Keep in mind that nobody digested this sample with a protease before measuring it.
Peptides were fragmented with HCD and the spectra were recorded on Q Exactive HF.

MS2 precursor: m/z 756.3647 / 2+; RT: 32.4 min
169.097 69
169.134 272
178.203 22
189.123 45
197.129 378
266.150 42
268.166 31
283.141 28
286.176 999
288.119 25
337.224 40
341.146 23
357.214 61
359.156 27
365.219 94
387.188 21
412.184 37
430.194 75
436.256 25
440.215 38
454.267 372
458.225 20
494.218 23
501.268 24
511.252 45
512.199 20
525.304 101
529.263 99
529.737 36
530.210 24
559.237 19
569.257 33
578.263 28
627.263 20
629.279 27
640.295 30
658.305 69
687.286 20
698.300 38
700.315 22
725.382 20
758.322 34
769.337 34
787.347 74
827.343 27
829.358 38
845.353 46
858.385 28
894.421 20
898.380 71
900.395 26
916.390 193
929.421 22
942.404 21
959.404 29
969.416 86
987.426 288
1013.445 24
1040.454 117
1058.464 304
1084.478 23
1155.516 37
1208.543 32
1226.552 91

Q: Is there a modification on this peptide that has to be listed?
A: Nope.

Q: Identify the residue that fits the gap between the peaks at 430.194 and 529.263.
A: Measured gap 99.069 versus residue mass 99.068: a match to valine (V).

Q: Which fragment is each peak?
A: 189.123 y(2), 286.176 y(3), 357.214 y(4), 454.267 y(5), 525.304 y(6), 725.382 y(8), 430.194 b(5), 529.263 b(6), 658.305 b(7), 787.347 b(8), 916.390 b(9), 987.426 b(10), 1058.464 b(11), 1155.516 b(12), 1226.552 b(13), 268.166 y(3)-H2O, 283.141 b(4)-H2O, 412.184 b(5)-H2O, 511.252 b(6)-H2O, 640.295 b(7)-H2O, 769.337 b(8)-H2O, 898.380 b(9)-H2O, 969.416 b(10)-H2O, 1040.454 b(11)-H2O, 1208.543 b(13)-H2O, 501.268 a(6), 169.097 internal-AP, 169.134 internal-PV-CO, 197.129 internal-PV, 266.150 internal-PAP, 288.119 internal-SAE, 359.156 internal-ASAE, 365.219 internal-PAPV, 387.188 internal-SAEV

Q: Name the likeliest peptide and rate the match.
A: AASAEVEEEAAPAPVA
Confidence in the match: very strong